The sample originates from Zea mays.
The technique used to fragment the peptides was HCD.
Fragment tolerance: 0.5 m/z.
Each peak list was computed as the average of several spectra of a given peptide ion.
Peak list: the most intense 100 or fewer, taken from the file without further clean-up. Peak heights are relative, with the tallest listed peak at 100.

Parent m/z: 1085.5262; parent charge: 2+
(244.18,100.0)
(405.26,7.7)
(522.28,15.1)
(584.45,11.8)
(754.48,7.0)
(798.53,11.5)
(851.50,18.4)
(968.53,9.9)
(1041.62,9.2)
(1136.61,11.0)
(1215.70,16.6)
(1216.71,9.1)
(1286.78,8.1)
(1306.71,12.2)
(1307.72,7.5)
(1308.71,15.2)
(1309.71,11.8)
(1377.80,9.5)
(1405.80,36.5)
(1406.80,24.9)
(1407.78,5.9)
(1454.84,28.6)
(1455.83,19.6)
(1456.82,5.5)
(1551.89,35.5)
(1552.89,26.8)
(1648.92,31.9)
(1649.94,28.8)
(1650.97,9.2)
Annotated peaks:
- y(2), 244.18
- y(6), 584.45
- y(8), 798.53
- y(11), 1041.62
- y(13), 1215.70
- y(14), 1286.78
- y(16), 1454.84
- y(17), 1551.89
- y(18), 1648.92
- b(4), 522.28
- y(13) M+1, 1216.71
- y(16) M+1, 1455.83
- y(17) M+1, 1552.89
- y(18) M+1, 1649.94
Interpretation: DGYWPPPAASSGADVDALGVPK
Confidence in the match: fairly high
Other possibilities: -
Mods: none
Elemental formula: C98H144N24O32
Calculated monoisotopic mass: 2169.0378 Da
Bond coverage: 9 of 21